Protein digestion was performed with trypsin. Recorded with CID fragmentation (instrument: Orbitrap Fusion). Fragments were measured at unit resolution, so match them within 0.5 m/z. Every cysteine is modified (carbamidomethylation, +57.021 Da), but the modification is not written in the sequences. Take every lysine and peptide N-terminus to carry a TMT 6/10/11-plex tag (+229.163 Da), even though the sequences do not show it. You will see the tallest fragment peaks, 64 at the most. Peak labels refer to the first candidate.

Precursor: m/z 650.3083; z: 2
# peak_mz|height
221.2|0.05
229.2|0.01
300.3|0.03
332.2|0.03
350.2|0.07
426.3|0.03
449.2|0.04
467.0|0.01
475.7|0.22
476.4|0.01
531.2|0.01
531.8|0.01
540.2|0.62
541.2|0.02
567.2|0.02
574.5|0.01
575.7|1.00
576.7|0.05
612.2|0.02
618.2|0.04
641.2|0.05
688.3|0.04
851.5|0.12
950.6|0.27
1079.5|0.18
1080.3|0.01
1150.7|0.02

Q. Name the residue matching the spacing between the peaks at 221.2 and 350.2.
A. The difference is 129.0, which corresponds to glutamate (E), residue mass 129.0.

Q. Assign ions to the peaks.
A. 221.2 y2 | 332.2 y3-H2O | 350.2 y3 | 449.2 y4 | 612.2 y5 | 641.2 precursor-H2O^2 | 688.3 b4 | 851.5 b5 | 950.6 b6 | 1079.5 b7 | 1150.7 b8

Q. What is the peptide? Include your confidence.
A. SENQYVEAM (very strong)

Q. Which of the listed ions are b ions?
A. b4, b5, b6, b7 and b8.

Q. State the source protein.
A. PUB domain-containing protein (PAPYR_6778, A0ABQ8UED5), residues 12 to 20.

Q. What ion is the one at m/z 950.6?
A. m/z 950.6, ion b6, the first 6 residues (SENQYV), charge 1+.